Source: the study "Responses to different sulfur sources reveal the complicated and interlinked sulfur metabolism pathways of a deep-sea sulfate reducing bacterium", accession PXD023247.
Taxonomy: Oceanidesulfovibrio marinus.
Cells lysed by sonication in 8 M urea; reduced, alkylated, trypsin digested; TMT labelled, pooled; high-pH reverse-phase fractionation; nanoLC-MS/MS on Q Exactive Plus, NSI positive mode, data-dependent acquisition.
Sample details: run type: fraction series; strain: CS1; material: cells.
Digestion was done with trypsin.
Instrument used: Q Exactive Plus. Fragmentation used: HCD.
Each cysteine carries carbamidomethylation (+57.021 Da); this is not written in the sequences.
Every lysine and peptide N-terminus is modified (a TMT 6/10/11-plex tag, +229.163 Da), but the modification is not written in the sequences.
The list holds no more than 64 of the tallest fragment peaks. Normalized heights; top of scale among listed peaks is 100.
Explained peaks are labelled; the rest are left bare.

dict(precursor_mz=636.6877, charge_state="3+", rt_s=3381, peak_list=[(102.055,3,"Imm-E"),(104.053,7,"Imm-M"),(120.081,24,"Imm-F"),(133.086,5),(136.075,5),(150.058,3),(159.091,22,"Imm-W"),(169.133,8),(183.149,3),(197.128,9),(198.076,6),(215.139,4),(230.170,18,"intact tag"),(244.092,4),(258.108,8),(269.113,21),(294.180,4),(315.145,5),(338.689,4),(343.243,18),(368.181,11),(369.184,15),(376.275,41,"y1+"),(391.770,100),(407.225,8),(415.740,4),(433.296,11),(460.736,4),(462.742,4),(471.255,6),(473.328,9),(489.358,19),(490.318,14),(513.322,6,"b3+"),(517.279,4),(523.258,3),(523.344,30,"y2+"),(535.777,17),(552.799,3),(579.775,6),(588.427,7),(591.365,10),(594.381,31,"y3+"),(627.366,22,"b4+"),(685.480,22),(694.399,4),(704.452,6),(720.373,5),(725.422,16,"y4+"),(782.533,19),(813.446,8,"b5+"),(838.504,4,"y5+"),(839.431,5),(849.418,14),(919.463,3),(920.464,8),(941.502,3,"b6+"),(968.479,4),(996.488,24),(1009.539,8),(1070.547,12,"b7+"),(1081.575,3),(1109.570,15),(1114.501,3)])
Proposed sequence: PSVNWQELMAFK, probability 99%
Mods: only the fixed ones
Precursor mass error: +1.7 ppm
Stretches of unproven order: P1-V3